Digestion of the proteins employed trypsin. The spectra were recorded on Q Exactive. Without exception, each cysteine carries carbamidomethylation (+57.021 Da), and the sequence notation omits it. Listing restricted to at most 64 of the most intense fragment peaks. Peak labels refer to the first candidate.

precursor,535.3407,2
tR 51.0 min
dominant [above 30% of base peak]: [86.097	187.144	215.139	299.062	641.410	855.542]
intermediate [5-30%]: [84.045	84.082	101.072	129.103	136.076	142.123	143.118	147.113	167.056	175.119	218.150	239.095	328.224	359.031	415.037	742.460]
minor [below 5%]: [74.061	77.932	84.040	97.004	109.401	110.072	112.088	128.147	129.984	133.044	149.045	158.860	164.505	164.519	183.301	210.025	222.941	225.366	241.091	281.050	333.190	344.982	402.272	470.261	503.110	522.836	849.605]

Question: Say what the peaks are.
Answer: a1 74.061, Imm-Q-NH3 84.045, Imm-K-NH3 84.082, Imm-L/I 86.097, Imm-Q 101.072, Imm-R-NH3 112.088, y1 175.119, a2 187.144, b2 215.139, b3 328.224, y5 641.410, y6 742.460, y7 855.542

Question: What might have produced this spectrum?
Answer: TIITPLKQR
Confidence: 95%

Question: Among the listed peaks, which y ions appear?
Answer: y1, y5, y6 and y7.

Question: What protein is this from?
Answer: Uncharacterized protein (LtaPh_0100600, A0A640K7S3, Leishmania tarentolae), residues 130 to 138.

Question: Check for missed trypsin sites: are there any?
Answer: 1 (after K7).